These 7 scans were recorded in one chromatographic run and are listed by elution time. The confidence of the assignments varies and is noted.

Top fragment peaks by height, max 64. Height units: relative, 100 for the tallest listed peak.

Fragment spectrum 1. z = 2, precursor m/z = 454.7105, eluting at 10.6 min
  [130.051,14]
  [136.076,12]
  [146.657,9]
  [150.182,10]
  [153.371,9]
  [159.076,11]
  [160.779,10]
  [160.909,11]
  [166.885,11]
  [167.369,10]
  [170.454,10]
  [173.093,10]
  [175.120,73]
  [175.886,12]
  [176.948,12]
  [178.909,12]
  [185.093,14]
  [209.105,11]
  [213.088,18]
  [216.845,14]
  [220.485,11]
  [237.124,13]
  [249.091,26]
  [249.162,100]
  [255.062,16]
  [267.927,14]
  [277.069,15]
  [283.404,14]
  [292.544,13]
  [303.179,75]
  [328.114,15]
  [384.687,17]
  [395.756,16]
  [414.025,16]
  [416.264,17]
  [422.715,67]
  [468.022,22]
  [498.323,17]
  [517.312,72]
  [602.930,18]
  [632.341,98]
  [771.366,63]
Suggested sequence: M(ox)EDTLQR
P(correct): 90%
Elemental formula: C35H61N11O15S
Intensity explained: 45%
Protein match: ATPase (THSYN_19660, A0A2K8UCZ3)
Neutral mass: 907.406 Da
Residues the ladder does not order: M1-E2
Peak identities: y_1 = 175.120 | y_2 = 303.179 | y_3 = 416.264 | y_4 = 517.312 | y_5 = 632.341 | b_2-CH4SO = 213.088 | b_3-CH4SO = 328.114 | a_2 = 249.091 | prec-CH4SO++ = 422.715

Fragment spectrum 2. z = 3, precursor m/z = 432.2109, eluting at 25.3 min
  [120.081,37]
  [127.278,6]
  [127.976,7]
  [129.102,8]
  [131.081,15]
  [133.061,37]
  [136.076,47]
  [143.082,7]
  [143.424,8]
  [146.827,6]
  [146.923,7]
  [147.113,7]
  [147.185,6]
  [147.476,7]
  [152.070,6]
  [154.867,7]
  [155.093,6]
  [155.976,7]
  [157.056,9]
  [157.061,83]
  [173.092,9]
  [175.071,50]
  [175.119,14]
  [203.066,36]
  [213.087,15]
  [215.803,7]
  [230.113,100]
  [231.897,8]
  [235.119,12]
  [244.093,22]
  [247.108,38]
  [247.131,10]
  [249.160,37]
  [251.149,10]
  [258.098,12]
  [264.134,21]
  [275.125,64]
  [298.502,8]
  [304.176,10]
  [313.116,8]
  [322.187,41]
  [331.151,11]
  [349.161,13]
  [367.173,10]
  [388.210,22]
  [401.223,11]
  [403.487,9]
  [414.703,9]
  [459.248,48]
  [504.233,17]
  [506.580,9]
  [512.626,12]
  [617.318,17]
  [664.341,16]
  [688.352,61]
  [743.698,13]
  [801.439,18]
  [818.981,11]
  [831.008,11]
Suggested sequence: not identified
Neutral mass: 1293.611 Da

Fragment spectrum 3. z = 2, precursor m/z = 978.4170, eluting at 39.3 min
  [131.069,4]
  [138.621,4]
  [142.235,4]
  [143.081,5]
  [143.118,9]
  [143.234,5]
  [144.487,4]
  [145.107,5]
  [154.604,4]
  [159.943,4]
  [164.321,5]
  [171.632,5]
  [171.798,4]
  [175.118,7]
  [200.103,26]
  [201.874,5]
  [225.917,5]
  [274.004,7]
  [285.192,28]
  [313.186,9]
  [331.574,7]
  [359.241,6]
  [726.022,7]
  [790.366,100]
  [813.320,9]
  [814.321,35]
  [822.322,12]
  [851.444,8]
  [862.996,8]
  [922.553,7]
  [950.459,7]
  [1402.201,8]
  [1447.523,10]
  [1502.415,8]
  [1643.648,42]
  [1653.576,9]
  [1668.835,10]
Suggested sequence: AAGIPVGGERPDDNDDDDQ
P(correct): 70%
Neutral mass: 1954.819 Da
Peak identities: y_13 = 1447.523 | y_15 = 1643.648 | y_15++ = 822.322 | b_2 = 143.081 | b_3 = 200.103 | b_4 = 313.186 | b_16++ = 790.366 | y_15-H2O++ = 813.320 | a_4 = 285.192

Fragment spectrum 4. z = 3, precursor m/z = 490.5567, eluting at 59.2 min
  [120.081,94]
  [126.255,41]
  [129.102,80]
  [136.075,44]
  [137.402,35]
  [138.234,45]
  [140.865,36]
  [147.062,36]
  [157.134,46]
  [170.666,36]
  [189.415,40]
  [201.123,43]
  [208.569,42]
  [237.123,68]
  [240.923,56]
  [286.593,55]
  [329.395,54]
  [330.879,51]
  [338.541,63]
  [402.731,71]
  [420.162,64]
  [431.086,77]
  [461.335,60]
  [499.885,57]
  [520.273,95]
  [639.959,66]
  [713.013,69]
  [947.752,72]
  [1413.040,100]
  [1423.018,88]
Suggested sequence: not identified
Neutral mass: 1468.648 Da

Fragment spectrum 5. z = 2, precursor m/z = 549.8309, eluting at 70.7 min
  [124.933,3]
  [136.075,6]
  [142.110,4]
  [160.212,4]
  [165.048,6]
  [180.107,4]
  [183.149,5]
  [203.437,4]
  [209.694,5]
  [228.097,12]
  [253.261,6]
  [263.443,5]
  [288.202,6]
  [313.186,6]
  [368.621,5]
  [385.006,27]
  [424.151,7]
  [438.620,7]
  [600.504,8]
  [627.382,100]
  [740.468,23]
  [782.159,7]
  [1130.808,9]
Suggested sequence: GSTLLPLELR
P(correct): 85%
Elemental formula: C49H87N13O15
Intensity explained: 52%
Protein match: UDP-N-acetylmuramoyl-tripeptide--D-alanyl-D-alanine ligase (murF, A0A2K8U3F0)
Neutral mass: 1097.647 Da
Residues the ladder does not order: G1-L4, P6-E8, L9-R10
Peak identities: y_2 = 288.202 | y_5 = 627.382 | y_6 = 740.468 | b_3-H2O = 228.097

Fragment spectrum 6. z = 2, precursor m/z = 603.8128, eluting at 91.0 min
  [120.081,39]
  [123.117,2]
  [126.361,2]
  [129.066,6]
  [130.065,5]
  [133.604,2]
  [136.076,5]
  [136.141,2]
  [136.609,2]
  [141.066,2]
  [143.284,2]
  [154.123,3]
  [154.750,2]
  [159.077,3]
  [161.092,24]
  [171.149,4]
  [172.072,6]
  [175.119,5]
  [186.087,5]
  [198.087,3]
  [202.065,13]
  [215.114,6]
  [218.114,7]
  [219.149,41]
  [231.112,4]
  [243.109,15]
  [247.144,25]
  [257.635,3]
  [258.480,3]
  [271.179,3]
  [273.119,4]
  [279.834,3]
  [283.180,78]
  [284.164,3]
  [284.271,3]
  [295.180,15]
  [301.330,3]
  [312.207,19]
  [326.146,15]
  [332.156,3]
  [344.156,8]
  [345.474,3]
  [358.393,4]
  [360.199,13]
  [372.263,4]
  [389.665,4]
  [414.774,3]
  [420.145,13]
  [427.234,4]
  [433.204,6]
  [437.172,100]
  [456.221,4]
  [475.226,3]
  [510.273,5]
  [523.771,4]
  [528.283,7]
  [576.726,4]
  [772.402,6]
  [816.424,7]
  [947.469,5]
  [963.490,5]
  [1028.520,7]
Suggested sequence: no confident match
Neutral mass: 1205.611 Da

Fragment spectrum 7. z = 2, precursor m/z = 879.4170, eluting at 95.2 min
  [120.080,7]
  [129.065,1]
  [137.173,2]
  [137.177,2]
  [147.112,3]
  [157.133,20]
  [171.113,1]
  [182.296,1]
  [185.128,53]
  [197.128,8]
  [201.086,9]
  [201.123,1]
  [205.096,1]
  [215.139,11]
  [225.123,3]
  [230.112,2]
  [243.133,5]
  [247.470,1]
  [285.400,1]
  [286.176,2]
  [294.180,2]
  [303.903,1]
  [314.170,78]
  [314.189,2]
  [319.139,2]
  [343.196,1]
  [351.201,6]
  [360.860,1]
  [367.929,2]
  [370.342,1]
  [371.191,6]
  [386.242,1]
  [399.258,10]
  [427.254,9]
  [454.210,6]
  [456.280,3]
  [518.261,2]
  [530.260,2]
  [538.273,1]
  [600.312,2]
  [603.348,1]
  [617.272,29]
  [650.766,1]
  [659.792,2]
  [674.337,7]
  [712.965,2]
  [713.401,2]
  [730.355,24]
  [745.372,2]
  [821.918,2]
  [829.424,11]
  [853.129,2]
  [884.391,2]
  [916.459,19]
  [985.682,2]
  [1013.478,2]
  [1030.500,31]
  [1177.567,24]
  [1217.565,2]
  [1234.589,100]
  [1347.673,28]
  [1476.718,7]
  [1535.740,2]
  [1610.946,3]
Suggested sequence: none found
Neutral mass: 1756.819 Da

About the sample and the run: The sample is from Candidatus Thiodictyon syntrophicum str. Cad16. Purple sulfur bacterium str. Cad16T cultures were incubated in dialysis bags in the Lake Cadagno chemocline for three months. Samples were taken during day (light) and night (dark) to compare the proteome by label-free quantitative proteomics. Cell pellets lysed in sodium deoxycholate, sonicated, digested with iST kit; nanoLC C18 column, Q Exactive DDA, label-free quantification with MaxQuant. Conditions of this sample: strain: Cad16T; genome: GCA_002813775.1; material: cells from in situ dialysis bag culture; medium: autotrophic Pfennig's medium II; setting: Lake Cadagno chemocline, in situ. The proteins underwent trypsin digestion. Instrument: Q Exactive (fragmentation by HCD).